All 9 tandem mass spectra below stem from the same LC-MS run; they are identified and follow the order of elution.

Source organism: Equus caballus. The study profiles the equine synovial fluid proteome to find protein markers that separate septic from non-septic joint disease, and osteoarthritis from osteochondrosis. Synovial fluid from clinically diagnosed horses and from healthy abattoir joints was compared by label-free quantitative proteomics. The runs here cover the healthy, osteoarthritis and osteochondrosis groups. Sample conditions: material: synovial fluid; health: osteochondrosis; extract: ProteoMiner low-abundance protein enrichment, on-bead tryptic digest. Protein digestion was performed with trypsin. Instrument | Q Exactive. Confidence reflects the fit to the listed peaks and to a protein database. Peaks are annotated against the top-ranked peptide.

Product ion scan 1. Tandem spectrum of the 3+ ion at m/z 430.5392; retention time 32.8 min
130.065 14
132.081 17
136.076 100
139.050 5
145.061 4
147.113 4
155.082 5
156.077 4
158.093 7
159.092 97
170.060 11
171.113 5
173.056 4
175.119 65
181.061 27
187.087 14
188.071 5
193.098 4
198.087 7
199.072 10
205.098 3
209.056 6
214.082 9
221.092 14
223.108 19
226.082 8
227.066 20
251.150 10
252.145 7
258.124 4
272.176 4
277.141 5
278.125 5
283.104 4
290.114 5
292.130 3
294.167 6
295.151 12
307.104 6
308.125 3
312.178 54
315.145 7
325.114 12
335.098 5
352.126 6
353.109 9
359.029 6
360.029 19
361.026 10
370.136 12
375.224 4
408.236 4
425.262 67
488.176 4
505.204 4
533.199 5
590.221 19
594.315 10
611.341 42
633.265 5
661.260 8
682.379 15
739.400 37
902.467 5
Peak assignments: 175.119 (y1); 312.178 (y2); 425.262 (y3); 611.341 (y4); 682.379 (y5); 739.400 (y6); 902.467 (y7); 158.093 (y1-NH3); 294.167 (y2-H2O); 295.151 (y2-NH3); 408.236 (y3-NH3); 594.315 (y4-NH3); 226.082 (b2-H2O); 227.066 (b2-NH3); 283.104 (b3-H2O); 370.136 (b4-H2O); 533.199 (b5-H2O); 590.221 (b6-H2O); 661.260 (b7-H2O); 145.061 (int(GS)); 173.056 (int(DG)); 193.098 (int(YG-CO)); 221.092 (int(YG)); 251.150 (int(LH)); 258.124 (int(AW)); 290.114 (int(GSY-H2O)); 292.130 (int(YGA)); 308.125 (int(GSY)); 315.145 (int(GAW)); 136.076 (Y immonium); 159.092 (W immonium)
Peptide matches:
1. QDGSYGAWLHR	99%
Intensity explained: 71%
From protein: C4a anaphylatoxin (LOC100059239, A0A9L0R7H5)
Protein positions: 1062-1072

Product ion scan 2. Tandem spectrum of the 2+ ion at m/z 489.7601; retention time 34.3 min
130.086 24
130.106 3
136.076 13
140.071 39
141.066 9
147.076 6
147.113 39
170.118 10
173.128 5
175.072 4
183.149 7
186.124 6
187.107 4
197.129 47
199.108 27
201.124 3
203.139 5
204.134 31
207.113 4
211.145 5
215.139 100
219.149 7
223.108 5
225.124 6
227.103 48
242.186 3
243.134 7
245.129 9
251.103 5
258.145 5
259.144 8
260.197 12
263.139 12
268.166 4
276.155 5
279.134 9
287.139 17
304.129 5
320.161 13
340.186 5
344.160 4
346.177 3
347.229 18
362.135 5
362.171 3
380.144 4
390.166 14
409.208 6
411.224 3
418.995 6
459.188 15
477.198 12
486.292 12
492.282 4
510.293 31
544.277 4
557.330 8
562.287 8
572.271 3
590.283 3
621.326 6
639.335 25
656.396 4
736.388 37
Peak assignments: 147.113 (y1); 260.197 (y2); 347.229 (y3); 510.293 (y4); 639.335 (y5); 736.388 (y6); 243.134 (b2); 340.186 (b3); 130.086 (y1-NH3); 242.186 (y2-H2O); 492.282 (y4-H2O); 621.326 (y5-H2O); 225.124 (b2-H2O); 215.139 (a2); 173.128 (int(SL-CO)); 183.149 (int(LP-CO)); 199.108 (int(PE-CO)); 201.124 (int(SL)); 211.145 (int(LP)); 223.108 (int(YS-CO)); 227.103 (int(PE)); 251.103 (int(YS)); 362.135 (int(EYS-H2O)); 380.144 (int(EYS)); 390.166 (int(PEY)); 477.198 (int(PEYS)); 590.283 (int(PEYSL)); 136.076 (Y immonium)
Peptide matches:
1. ELPEYSLK	99%
Intensity explained: 58%
From protein: Vitamin D-binding protein (GC, F6T0P6)
Protein positions: 291-298

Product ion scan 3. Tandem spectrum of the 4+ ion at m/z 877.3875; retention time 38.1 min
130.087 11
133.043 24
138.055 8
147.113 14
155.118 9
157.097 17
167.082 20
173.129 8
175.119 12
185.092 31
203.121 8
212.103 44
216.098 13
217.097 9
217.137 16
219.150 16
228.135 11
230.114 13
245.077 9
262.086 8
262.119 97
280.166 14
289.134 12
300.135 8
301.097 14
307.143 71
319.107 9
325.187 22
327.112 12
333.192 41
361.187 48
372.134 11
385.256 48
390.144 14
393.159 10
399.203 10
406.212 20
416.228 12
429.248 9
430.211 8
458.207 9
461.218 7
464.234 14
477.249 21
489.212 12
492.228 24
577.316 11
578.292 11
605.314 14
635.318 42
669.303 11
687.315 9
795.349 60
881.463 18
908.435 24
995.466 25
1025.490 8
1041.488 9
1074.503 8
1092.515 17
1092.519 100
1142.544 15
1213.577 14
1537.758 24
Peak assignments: 147.113 (y1); 307.143 (y2); 406.212 (y3); 477.249 (y4); 578.292 (y5); 635.318 (y6); 795.349 (y7); 908.435 (y8); 995.466 (y9); 1092.519 (y10); 262.119 (b3); 361.187 (b4); 492.228 (b5); 605.314 (b6); 130.087 (y1-NH3); 289.134 (y2-H2O); 1074.503 (y10-H2O); 333.192 (a4); 464.234 (a5); 577.316 (a6); 157.097 (int(PS-CO)); 167.082 (int(PS-H2O)); 185.092 (int(PS)); 212.103 (int(TQ-H2O)); 230.114 (int(TQ)); 245.077 (int(DE)); 262.086 (int(C(cam)T)); 301.097 (int(C(cam)GT-H2O)); 319.107 (int(C(cam)GT)); 390.144 (int(C(cam)GTA)); 458.207 (int(PSIC(cam))); 133.043 (C(cam) immonium)
Peptide matches:
1. GGFVMLSNEKDC(cam)KDVDEC(cam)TTQPSIC(cam)GTAVC(cam)K	90%
Intensity explained: 68%
From protein: Vitamin K-dependent protein S (PROS1, A0A3Q2HAN3)
Protein positions: 425-455

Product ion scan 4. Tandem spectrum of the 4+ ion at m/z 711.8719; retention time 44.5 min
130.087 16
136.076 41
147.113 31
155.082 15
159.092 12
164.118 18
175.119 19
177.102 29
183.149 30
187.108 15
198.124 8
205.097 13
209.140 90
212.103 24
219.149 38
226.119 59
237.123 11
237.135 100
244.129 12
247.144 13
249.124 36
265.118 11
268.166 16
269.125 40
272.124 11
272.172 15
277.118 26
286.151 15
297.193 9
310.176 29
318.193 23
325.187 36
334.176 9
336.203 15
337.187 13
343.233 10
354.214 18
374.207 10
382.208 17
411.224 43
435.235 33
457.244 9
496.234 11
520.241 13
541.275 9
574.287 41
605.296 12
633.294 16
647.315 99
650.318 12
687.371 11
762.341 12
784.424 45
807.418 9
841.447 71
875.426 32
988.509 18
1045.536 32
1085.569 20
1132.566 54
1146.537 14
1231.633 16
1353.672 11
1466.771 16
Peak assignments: 147.113 (y1); 310.176 (y2); 411.224 (y3); 574.287 (y4); 687.371 (y5); 784.424 (y6); 841.447 (y7); 988.509 (y8); 1045.536 (y9); 1132.566 (y10); 1231.633 (y11); 237.135 (b2); 336.203 (b3); 496.234 (b4); 633.294 (b5); 1085.569 (b9); 1466.771 (b13); 807.418 (b14 2+); 130.087 (y1-NH3); 318.193 (b3-H2O); 209.140 (a2); 605.296 (a5); 155.082 (int(GP)); 177.102 (int(GF-CO)); 187.108 (int(VS)); 198.124 (int(PQ-CO)); 205.097 (int(GF)); 212.103 (int(PN)); 219.149 (int(FV-CO)); 226.119 (int(PQ)); 237.123 (int(YT-CO)); 244.129 (int(VSG)); 247.144 (int(FV)); 265.118 (int(YT)); 268.166 (int(GPL)); 269.125 (int(PNG)); 325.187 (int(PQV)); 334.176 (int(FVS)); 354.214 (int(KPQ)); 374.207 (int(PLY)); 382.208 (int(PNGI)); 136.076 (Y immonium)
Peptide matches:
1. HVVC(cam)HKPQVPNGIFVSGFGPLYTYK	99%
Intensity explained: 72%
From protein: Complement component 4 binding protein alpha (C4BPA, A0A3Q2HVB6)
Protein positions: 354-378
Apparently also in the isolation window: FEDGVLDPDYPR [z=2] - 175.119 (y1); 272.172 (y2); 277.118 (b2); 435.235 (y3); 647.315 (y5); 762.341 (y6); 875.426 (y7); 1146.537 (y10)

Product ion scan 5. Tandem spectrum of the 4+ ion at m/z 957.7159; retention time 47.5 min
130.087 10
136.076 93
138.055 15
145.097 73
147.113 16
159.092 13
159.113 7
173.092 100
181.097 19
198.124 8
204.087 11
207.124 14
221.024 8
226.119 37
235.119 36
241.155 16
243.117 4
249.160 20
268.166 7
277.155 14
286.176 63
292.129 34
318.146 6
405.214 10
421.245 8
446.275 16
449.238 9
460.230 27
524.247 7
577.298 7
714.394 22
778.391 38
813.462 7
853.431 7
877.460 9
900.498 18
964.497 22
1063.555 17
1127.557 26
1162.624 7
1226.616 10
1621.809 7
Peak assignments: 147.113 (y1); 446.275 (y3); 778.391 (y6); 877.460 (y7); 964.497 (y8); 1127.557 (y9); 1226.616 (y10); 173.092 (b2); 286.176 (b3); 449.238 (b4); 577.298 (b5); 130.087 (y1-NH3); 714.394 (y6-CH4SO); 813.462 (y7-CH4SO); 900.498 (y8-CH4SO); 1063.555 (y9-CH4SO); 1162.624 (y10-CH4SO); 268.166 (b3-H2O); 145.097 (a2); 421.245 (a4); 198.124 (int(QP-CO)); 207.124 (int(PH-CO)); 226.119 (int(QP)); 235.119 (int(PH)); 249.160 (int(IY-CO)); 277.155 (int(IY)); 292.129 (int(YQ)); 318.146 (int(PYG)); 405.214 (int(IYQ)); 460.230 (int(PQPH)); 136.076 (Y immonium); 159.092 (W immonium)
Peptide matches:
1. TAIYQPQPHPQPAPYGHC(cam)VTDSGVVYSVGM(ox)QWLK	90%
Intensity explained: 89%
From protein: Fibronectin (FN1, Q28377)
Protein positions: 291-324

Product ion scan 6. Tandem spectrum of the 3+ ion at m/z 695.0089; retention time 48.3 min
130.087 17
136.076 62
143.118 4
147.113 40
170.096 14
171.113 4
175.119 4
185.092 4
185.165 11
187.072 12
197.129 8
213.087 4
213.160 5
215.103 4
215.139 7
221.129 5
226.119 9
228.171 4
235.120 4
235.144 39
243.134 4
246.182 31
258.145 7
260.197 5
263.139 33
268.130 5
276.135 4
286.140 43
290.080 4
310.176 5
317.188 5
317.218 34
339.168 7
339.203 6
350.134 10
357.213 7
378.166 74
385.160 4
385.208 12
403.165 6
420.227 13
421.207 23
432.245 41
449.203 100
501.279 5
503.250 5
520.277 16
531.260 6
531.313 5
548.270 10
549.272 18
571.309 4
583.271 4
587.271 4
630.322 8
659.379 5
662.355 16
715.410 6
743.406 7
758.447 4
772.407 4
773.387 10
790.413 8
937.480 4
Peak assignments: 147.113 (y1); 260.197 (y2); 420.227 (y3); 549.272 (y4); 662.355 (y5); 790.413 (y6); 937.480 (y7); 213.160 (b2); 571.309 (b5); 130.087 (y1-NH3); 531.260 (y4-H2O); 772.407 (y6-H2O); 773.387 (y6-NH3); 185.165 (a2)
Peptide matches:
1. VLKDDVEMDTFQIEC(cam)LK	99%
Intensity explained: 18%
From protein: Complement C1s subcomponent (MASP1, A0A3Q2LEZ9)
Protein positions: 400-416

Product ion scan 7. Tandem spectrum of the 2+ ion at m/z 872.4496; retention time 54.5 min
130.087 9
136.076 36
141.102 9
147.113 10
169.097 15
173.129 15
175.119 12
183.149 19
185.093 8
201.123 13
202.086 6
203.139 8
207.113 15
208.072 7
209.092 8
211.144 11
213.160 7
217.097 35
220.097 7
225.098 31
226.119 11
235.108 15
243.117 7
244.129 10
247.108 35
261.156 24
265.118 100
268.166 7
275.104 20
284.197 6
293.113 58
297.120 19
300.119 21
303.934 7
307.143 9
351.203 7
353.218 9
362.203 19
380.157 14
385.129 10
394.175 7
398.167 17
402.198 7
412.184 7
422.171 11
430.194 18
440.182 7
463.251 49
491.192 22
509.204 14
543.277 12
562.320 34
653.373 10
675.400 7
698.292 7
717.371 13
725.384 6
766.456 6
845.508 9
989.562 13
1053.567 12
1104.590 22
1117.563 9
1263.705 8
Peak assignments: 147.113 (y1); 261.156 (y2); 362.203 (y3); 463.251 (y4); 562.320 (y5); 675.400 (y6); 845.508 (y8); 989.562 (y10); 1104.590 (y11); 293.113 (b2); 440.182 (b3); 130.087 (y1-NH3); 244.129 (y2-NH3); 275.104 (b2-H2O); 422.171 (b3-H2O); 509.204 (b4-H2O); 265.118 (a2); 412.184 (a3); 173.129 (int(SI-CO)); 201.123 (int(SI)); 207.113 (int(FS-CO)); 213.160 (int(IV)); 217.097 (int(FS-H2O)); 235.108 (int(FS)); 284.197 (int(GLI)); 136.076 (Y immonium)
Peptide matches:
1. EYFSIDGSGLIVTTNK	90%
Intensity explained: 56%
From protein: Cadherin-5 (CDH5, F7AWA5)
Protein positions: 262-277

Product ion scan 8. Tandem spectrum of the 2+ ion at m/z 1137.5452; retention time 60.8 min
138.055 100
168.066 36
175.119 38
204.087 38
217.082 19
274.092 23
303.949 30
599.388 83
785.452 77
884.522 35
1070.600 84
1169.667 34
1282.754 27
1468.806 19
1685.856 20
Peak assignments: 175.119 (y1); 599.388 (y5); 785.452 (y7); 884.522 (y8); 1070.600 (y9); 1169.667 (y10); 1282.754 (y11); 1468.806 (y13); 1685.856 (y15); 217.082 (b2)
Peptide matches:
1. SEEGDAGC(cam)GELVWVGEPLTLR	99%
Intensity explained: 66%
From protein: Myocilin (MYOC, F6QKR7)
Protein positions: 224-244

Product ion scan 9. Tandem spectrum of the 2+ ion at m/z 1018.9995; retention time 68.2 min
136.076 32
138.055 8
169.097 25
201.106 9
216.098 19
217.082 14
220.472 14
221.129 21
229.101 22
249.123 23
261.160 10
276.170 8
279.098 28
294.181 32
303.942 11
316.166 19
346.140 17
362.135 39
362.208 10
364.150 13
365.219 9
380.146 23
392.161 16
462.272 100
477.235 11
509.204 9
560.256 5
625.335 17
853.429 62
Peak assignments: 294.181 (y2); 365.219 (y3); 462.272 (y4); 625.335 (y5); 853.429 (y7); 279.098 (b2); 380.146 (b3); 276.170 (y2-H2O); 362.135 (b3-H2O); 509.204 (b4-H2O); 169.097 (int(PA)); 201.106 (int(PM-CO)); 216.098 (int(TN)); 217.082 (int(DT)); 221.129 (int(TF-CO)); 229.101 (int(PM)); 249.123 (int(TF)); 261.160 (int(FL)); 316.166 (int(PAF)); 346.140 (int(DTF-H2O)); 362.208 (int(TFL)); 364.150 (int(DTF)); 477.235 (int(DTFL)); 560.256 (int(PMYPA)); 136.076 (Y immonium)
Peptide matches:
1. YDTFLVTNMVPMYPAFK	90%
Intensity explained: 92%
From protein: Autotaxin (ENPP2, A0A3Q2HYR4)
Protein positions: 842-858